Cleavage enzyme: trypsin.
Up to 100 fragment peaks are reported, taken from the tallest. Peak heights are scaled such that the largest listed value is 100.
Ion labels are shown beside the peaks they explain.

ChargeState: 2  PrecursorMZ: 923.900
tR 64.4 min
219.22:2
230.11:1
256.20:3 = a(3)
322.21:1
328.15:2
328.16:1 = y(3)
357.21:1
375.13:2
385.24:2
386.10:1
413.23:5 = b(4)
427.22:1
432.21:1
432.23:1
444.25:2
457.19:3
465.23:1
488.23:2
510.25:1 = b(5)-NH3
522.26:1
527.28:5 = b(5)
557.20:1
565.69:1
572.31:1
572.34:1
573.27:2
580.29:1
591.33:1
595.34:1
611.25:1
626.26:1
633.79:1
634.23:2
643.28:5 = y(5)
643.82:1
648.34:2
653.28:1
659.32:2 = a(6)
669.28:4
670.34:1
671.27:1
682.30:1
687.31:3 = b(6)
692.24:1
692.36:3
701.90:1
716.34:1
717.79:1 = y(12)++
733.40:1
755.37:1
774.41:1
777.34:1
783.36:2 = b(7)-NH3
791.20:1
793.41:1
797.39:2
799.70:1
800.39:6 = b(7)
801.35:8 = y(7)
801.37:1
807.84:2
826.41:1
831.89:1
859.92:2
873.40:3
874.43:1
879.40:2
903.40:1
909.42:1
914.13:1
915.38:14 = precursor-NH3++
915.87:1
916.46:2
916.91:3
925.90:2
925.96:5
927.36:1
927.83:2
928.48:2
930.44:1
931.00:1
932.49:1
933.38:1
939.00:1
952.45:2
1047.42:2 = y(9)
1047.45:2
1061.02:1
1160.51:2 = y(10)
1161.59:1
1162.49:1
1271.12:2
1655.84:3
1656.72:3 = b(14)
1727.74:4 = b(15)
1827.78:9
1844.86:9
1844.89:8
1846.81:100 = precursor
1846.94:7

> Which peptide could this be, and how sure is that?
LGIENC[Carbamidomethyl]LMDGTWEHAT
Match confidence: 0.99

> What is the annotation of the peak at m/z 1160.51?
mz=1160.51; ion=y(10); description=the last 10 residues (LMDGTWEHAT), charge 1+